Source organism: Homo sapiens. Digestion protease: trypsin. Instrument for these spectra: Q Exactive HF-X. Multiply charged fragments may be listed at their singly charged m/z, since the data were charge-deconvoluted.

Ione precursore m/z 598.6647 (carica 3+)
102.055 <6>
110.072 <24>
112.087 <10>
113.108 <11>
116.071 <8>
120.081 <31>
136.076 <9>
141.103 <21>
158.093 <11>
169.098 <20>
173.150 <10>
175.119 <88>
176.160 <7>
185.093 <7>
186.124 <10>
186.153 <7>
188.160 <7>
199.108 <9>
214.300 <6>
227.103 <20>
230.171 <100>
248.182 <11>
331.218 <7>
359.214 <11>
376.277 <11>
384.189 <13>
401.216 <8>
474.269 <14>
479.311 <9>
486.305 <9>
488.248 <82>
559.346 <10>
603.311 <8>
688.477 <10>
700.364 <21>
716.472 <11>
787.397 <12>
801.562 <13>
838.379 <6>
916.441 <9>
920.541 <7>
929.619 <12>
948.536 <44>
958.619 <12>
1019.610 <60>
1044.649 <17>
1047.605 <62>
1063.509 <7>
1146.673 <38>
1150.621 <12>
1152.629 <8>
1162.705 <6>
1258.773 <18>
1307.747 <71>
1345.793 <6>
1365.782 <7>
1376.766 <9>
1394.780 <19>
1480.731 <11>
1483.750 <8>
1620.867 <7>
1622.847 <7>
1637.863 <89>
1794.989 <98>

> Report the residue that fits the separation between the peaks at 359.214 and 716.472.
gap=357.258; residue=lysine (K) with a TMT 6/10/11-plex tag; residue mass=357.258

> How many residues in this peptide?
The peptide is 11 residues long.

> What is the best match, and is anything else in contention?
[TMT6plex]-EK[TMT6plex]LQSFDSPER [0.99]

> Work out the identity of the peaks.
230.171 -> whole tag | 175.119 -> y1 | 488.248 -> y4 | 120.081 -> imm(F) | 1044.649 -> b5 | 384.189 -> y3-NH3 | 801.562 -> a3 | 158.093 -> y1-NH3 | 716.472 -> b2 | 359.214 -> b1 | 112.087 -> imm(R-NH3) | 688.477 -> a2 | 479.311 -> b4(2+) | 401.216 -> y3 | 331.218 -> a1 | 102.055 -> imm(E)